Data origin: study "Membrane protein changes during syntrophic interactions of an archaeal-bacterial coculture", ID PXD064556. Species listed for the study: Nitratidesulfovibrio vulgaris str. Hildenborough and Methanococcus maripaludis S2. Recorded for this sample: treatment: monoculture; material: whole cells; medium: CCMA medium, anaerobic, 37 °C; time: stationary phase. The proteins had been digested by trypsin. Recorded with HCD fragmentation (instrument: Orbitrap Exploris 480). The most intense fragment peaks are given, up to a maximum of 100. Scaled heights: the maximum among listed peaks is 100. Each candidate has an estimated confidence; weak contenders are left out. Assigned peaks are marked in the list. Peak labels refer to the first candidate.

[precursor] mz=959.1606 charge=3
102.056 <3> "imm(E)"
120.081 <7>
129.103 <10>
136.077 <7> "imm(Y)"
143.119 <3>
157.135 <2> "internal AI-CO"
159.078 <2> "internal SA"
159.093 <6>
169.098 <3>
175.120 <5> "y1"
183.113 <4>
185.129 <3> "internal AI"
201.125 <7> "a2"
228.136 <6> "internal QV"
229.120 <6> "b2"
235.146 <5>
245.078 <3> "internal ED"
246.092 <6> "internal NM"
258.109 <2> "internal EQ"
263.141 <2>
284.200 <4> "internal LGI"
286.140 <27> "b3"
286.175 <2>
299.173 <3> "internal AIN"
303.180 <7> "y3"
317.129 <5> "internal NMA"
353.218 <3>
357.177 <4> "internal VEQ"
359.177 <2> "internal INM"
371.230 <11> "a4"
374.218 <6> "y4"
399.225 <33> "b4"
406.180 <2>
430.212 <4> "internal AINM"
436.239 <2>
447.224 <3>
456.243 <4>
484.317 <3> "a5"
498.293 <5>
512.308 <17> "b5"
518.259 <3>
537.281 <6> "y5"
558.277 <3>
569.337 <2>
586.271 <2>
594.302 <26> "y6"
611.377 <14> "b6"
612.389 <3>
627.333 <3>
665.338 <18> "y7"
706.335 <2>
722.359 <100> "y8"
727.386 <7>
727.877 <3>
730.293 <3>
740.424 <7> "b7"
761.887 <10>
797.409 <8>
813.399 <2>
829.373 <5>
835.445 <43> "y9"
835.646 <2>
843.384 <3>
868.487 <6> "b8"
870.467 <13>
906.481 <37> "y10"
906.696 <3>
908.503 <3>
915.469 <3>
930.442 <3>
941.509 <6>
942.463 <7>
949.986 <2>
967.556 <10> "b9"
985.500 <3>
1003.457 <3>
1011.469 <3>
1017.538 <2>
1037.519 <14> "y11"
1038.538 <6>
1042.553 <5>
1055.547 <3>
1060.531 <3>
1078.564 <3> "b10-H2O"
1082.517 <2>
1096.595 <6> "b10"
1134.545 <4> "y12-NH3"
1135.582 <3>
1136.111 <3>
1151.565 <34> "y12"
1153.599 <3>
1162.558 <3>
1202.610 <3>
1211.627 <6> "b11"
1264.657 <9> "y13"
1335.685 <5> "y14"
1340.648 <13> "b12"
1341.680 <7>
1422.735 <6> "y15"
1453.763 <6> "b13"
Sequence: DLGIIVEQVEDEISAINMAIGAGYAGAR [99%]
Modifications: none
Molecular formula: C124H203N33O43S
Calculated monoisotopic mass: 2874.4433 Da
Explained intensity: 72%
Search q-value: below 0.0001
From protein: 2-oxoglutarate synthase subunit KorA (MMP0306, Q6M0G5)
Location: 242-269
Species: Methanococcus maripaludis
Order not shown by the fragments: D1-L2, G26-A27